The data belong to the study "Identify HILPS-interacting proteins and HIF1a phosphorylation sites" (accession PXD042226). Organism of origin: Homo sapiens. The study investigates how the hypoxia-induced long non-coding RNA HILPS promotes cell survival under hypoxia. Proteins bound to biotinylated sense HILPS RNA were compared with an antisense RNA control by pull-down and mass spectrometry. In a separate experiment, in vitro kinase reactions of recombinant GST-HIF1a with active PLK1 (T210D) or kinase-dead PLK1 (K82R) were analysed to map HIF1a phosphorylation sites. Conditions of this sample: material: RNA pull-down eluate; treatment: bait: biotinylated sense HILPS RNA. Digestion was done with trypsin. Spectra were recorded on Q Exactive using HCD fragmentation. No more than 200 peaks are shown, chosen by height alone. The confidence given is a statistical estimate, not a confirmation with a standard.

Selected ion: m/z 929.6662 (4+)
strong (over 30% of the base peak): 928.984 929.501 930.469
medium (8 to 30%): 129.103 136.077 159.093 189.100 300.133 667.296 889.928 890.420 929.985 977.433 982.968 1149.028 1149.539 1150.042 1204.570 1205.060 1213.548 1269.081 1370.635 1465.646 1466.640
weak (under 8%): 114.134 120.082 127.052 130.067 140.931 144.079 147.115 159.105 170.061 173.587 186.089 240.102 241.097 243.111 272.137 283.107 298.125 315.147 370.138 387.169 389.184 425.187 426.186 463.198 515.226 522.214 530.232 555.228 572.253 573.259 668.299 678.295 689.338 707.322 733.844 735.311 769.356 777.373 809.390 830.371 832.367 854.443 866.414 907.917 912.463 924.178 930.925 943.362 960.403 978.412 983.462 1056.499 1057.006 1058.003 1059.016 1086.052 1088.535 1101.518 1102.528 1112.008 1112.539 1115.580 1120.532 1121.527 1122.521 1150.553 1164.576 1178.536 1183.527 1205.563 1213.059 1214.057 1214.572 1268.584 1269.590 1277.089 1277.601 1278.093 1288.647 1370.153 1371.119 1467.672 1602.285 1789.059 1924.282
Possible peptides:
* [Carbamidomethyl]-NQSQGYNQWQQGQFWGQKPWSQHYHQGYY | 0.25
Interpreted peaks:
* 530.232 = y4
* 667.296 = y5 +H
* 830.371 = y6 +Y
* 1465.646 = y11
* 889.928 = y14^2 +GQK
* 982.968 = y15^2 +W
* 1056.499 = y16^2 +F
* 1120.532 = y17^2 +Q
* 1149.028 = y18^2 +G
* 1213.059 = y19^2 +Q
* 1277.089 = y20^2 +Q
* 1370.153 = y21^2 +W
* 300.133 = b2 +[Carbamidomethyl]-NQ
* 387.169 = b3 +S
* 515.226 = b4 +Q
* 572.253 = b5 +G
* 735.311 = b6 +Y
* 977.433 = b8 +NQ
* 1112.008 = y17-NH3^2
* 1204.570 = y19-NH3^2
* 1268.584 = y20-NH3^2
* 283.107 = b2-NH3
* 370.138 = b3-NH3
* 555.228 = b5-NH3
* 960.403 = b8-NH3
* 144.079 = a1
* 272.137 = a2
* 707.322 = a6
* 463.198 = internal-QGYN
* 120.082 = immonium F
* 136.077 = immonium Y
* 159.093 = immonium W
* 573.259 = b5+i
* 668.299 = y5+i
* 983.462 = y15^2+i
* 1057.006 = y16^2+i
* 1149.539 = y18^2+i
* 1150.042 = y18^2+2i
* 1150.553 = y18^2+3i
* 1269.081 = y20-NH3^2+i
* 1269.590 = y20-NH3^2+2i
* 1277.601 = y20^2+i
* 1278.093 = y20^2+2i
* 1466.640 = y11+i